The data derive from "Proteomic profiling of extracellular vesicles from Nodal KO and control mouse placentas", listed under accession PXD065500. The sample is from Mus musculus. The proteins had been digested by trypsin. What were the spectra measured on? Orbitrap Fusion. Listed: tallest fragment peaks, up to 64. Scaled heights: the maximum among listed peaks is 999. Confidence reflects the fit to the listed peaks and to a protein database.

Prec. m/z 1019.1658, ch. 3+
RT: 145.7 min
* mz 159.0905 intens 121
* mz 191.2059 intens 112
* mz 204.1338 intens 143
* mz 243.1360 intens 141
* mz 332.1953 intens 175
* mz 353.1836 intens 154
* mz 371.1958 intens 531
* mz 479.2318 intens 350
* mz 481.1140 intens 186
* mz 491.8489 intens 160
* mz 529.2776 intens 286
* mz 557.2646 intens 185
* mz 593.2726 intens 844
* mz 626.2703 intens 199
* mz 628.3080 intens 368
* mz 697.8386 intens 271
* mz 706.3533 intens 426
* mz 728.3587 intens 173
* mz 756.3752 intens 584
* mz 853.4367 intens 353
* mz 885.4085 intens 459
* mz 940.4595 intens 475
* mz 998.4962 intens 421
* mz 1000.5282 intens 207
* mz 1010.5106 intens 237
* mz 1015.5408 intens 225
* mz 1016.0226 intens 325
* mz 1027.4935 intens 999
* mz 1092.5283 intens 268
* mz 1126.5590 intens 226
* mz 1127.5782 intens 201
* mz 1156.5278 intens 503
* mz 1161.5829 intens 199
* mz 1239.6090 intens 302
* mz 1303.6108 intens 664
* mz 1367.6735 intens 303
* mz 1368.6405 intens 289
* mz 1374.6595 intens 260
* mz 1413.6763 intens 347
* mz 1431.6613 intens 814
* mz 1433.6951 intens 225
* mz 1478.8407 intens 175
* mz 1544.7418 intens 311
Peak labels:
y2: 204.1338
y3: 332.1953
y4: 479.2318
y5: 593.2726
y6: 706.3533
y7: 853.4367
y8: 940.4595
y9: 1027.4935
y10: 1156.5278
y11: 1303.6108
y12: 1374.6595
y13: 1431.6613
y14: 1544.7418
b2: 243.1360
b3: 371.1958
b4: 557.2646
b5: 628.3080
b6: 756.3752
b7: 885.4085
b8: 998.4962
b9: 1126.5590
y10-CH4SO: 1092.5283
y11-CH4SO: 1239.6090
y13-CH4SO: 1367.6735
y13-H2O: 1413.6763
b3-H2O: 353.1836
a4: 529.2776
Imm-W: 159.0905
b9 13C: 1127.5782
Proposed sequence: LEQWAQELQQTGVLGAFESSFLNM[+15.9949]QGK, 99%
Modifications: oxidation on M24
Molecular formula: C135H207N35O44S
Theoretical neutral mass: 3054.4757 Da
Error: -0.0 ppm
Intensity explained: 79%
From protein: Laminin subunit beta-2 (Lamb2, Q61292)
Location: 1212-1238
Organism: Mus musculus
Precursor neutral mass: 3054.476 Da